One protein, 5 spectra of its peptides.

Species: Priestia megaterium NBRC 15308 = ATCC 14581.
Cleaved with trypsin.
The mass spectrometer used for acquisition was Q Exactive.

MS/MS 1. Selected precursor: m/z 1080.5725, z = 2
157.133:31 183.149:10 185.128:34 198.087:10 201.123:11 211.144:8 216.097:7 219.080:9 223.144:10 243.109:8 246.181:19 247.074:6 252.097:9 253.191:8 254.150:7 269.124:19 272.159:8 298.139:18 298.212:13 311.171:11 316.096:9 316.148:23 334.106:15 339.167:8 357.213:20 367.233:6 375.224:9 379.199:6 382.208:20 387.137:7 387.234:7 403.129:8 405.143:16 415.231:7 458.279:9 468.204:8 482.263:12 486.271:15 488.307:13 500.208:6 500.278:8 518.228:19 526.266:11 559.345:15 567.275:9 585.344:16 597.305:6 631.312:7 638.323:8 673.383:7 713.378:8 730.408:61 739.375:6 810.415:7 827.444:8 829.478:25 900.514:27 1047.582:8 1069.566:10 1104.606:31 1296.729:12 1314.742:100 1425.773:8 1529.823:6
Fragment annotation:
a2: 157.133
internal PL-CO: 183.149
b2: 185.128
internal SQ-H2O: 198.087
internal IS: 201.123
internal PL: 211.144
internal SQ: 216.097
internal MS: 219.080
internal GNA: 243.109
y2: 246.181
internal DM: 247.074
internal ISD-H2O: 298.139
b3: 298.212
internal SDM-H2O: 316.096
internal ISD: 316.148
internal SDM: 334.106
y3-H2O: 357.213
b4-H2O: 367.233
y3: 375.224
internal PLGF: 415.231
b5-H2O: 482.263
internal PLGFA: 486.271
y4: 488.307
y5: 559.345
internal PLGFAV: 585.344
b6: 631.312
y6: 673.383
y7-NH3: 713.378
y7: 730.408
y8: 829.478
y9: 900.514
y10: 1047.582
y11: 1104.606
y13-H2O: 1296.729
y13: 1314.742
y14-NH3: 1425.773
y15: 1529.823
Ranked matches: {"AIISDMSQPLGFAVGNALEVK": "99%"}

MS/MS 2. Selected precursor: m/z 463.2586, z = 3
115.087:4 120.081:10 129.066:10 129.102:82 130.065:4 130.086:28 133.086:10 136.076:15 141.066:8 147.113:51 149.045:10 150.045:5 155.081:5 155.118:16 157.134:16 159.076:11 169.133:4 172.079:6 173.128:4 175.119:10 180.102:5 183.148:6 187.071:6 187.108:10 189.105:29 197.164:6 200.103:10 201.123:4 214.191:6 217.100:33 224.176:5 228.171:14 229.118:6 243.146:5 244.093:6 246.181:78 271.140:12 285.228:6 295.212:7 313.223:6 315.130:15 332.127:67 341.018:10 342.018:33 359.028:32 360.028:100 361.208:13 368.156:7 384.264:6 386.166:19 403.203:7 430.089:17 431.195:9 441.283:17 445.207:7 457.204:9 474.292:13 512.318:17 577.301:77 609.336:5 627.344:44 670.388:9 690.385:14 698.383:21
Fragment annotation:
y1-H2O: 129.102
y1-NH3: 130.086
y1: 147.113
internal AAG: 200.103
a2: 214.191
b2-H2O: 224.176
y2-H2O: 228.171
internal GAD: 244.093
y2: 246.181
internal AAGA: 271.140
a3: 285.228
b3-H2O: 295.212
b3: 313.223
internal AGAD: 315.130
internal CLD: 332.127
y3: 361.208
b4: 384.264
internal CLDV: 431.195
b5: 441.283
y4: 474.292
b6: 512.318
y5: 577.301
b7-H2O: 609.336
b7: 627.344
a8: 670.388
y6: 690.385
b8: 698.383
Ranked matches: {"KIAAGADAICLDVK": "99%"}

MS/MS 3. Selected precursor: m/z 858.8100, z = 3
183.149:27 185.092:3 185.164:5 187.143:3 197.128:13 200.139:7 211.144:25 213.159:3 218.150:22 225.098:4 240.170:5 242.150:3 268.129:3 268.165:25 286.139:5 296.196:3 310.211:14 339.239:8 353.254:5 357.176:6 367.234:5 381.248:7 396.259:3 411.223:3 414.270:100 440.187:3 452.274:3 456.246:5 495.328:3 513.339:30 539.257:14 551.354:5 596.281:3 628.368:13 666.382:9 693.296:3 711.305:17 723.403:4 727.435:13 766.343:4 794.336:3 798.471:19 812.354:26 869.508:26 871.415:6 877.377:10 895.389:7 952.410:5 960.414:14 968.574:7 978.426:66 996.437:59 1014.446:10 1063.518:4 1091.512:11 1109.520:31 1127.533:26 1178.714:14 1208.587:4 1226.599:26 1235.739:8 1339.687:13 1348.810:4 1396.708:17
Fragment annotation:
internal PL-CO: 183.149
internal LV-CO: 185.164
internal VP: 197.128
y2-H2O: 200.139
internal PL: 211.144
internal LV: 213.159
y2: 218.150
b2: 225.098
internal VAA: 242.150
internal LGP: 268.165
internal AVD: 286.139
internal VPV: 296.196
internal PLV: 310.211
internal AAVD: 357.176
internal VLGP: 367.234
internal LGPL: 381.248
y4-H2O: 396.259
internal VDVP: 411.223
y4: 414.270
b5: 440.187
y5: 513.339
b6: 539.257
internal PLVAAV: 551.354
b7: 596.281
y6: 628.368
b8-H2O: 693.296
b8: 711.305
y7: 727.435
b9-H2O: 794.336
y8: 798.471
b9: 812.354
y9: 869.508
b10-H2O: 895.389
y10: 968.574
b11-H2O: 996.437
b11: 1014.446
b12-H2O: 1109.520
b12: 1127.533
y12: 1178.714
b13-H2O: 1208.587
b13: 1226.599
y13: 1235.739
b14: 1339.687
y14: 1348.810
b15: 1396.708
Ranked matches: {"HSTGGVGDTTTLVLGPLVAAVDVPVAK": "99%"}

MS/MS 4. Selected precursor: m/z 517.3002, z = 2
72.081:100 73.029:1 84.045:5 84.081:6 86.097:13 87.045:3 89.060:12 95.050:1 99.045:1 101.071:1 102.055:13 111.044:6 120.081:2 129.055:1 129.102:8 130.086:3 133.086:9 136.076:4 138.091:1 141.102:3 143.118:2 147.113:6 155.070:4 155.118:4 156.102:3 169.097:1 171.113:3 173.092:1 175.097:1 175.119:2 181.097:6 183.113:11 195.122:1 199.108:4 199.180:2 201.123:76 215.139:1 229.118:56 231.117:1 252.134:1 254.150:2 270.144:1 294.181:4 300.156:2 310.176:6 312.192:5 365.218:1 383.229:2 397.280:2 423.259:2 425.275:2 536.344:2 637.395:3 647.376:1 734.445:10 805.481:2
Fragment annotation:
imm V: 72.081
imm E-H2O: 84.045
imm K-NH3: 84.081
imm L/I: 86.097
imm E: 102.055
y1-H2O: 129.102
y1-NH3: 130.086
imm Y: 136.076
internal AP-CO: 141.102
y1: 147.113
internal AP: 169.097
internal PT-CO: 171.113
internal PT-H2O: 181.097
internal PT: 199.108
a2: 201.123
internal TL: 215.139
b2: 229.118
internal APT-H2O: 252.134
internal APT: 270.144
internal PTL-H2O: 294.181
b3: 300.156
y2: 310.176
internal PTL: 312.192
internal APTL: 383.229
y3: 423.259
internal PTLI: 425.275
y4: 536.344
y5: 637.395
y6: 734.445
y7: 805.481
Ranked matches: {"VEAPTLIYK": "99%"}

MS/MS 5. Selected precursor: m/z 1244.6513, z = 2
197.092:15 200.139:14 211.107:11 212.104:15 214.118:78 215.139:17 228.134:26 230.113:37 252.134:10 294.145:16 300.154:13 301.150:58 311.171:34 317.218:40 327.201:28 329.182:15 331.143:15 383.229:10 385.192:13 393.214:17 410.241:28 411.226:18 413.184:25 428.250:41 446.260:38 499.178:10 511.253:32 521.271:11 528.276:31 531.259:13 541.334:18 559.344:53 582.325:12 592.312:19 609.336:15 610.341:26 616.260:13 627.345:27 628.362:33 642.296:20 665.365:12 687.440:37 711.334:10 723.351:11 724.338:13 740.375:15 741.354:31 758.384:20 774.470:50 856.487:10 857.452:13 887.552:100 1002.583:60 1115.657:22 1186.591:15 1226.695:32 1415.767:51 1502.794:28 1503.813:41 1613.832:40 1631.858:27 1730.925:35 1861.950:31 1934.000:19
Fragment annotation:
b2-NH3: 197.092
internal NL-CO: 200.139
internal TQ-H2O: 212.104
b2: 214.118
internal LT: 215.139
internal NL: 228.134
internal TQ: 230.113
internal IEG: 300.154
internal TQA: 301.150
internal NLT-H2O: 311.171
y3: 317.218
b3: 327.201
internal NLT: 329.182
internal QAM: 331.143
b4-H2O: 410.241
b4-NH3: 411.226
b4: 428.250
y4: 446.260
y5-H2O: 541.334
y5: 559.344
b6-H2O: 609.336
b6: 627.345
y6: 687.440
b7-H2O: 740.375
b7-NH3: 741.354
b7: 758.384
y7: 774.470
b8: 857.452
y8: 887.552
y9: 1002.583
y10: 1115.657
y22-NH3²⁺: 1186.591
y11-NH3: 1226.695
y13: 1415.767
y14: 1502.794
y15-H2O: 1613.832
y15: 1631.858
y16: 1730.925
y17: 1861.950
Ranked matches: {"VNLTQAMVESGDQIDLSKIEGIK": "99%"}

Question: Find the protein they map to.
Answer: Pyrimidine-nucleoside phosphorylase (pdp, A0A0B6ADV4).

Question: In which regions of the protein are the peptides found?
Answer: VNLTQAMVESGDQIDLSKIEGIK (56-78), HSTGGVGDTTTLVLGPLVAAVDVPVAK (82-108), KIAAGADAICLDVK (188-201), AIISDMSQPLGFAVGNALEVK (234-254), VEAPTLIYK (422-430).

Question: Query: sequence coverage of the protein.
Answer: Together they cover 94 out of 433 residues (22%).